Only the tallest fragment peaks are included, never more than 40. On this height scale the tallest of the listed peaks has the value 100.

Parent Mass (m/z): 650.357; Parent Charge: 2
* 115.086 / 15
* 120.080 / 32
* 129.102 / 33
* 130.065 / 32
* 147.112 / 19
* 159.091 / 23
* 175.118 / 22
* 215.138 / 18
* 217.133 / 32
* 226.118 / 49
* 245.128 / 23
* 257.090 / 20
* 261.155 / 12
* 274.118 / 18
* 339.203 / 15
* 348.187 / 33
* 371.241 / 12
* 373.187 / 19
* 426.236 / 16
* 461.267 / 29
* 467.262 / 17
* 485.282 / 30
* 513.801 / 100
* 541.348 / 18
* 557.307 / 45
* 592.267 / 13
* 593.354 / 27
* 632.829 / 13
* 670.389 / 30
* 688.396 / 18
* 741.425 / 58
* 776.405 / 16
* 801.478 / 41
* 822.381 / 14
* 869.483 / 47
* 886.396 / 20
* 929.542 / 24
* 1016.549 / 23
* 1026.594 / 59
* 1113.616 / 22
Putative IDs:
#1 WSPQLQVLSNK - almost certain, 99%
Cleavages seen: 9 of 10
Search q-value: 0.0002
Measured neutral mass: 1298.699 Da
Residues the ladder does not order: Q6-V7
Marked peaks: y1+ 147.11, y2+ 261.16, y3+ 348.19, y4+ 461.27, y6+ 688.40, y7+ 801.48, y8+ 929.54, y9+ 1026.59, y9++ 513.80, y10+ 1113.62, y10++ 557.31, b2+ 274.12, y1-H2O+ 129.10, y6-H2O+ 670.39, internal PQ 226.12, internal PQL 339.20, internal PQLQ 467.26, immonium W 159.09

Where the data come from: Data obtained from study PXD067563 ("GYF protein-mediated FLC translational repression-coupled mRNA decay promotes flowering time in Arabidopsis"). The analysed material came from Arabidopsis thaliana. Digestion of the proteins employed trypsin. MS instrument: Orbitrap Eclipse | fragmentation: HCD.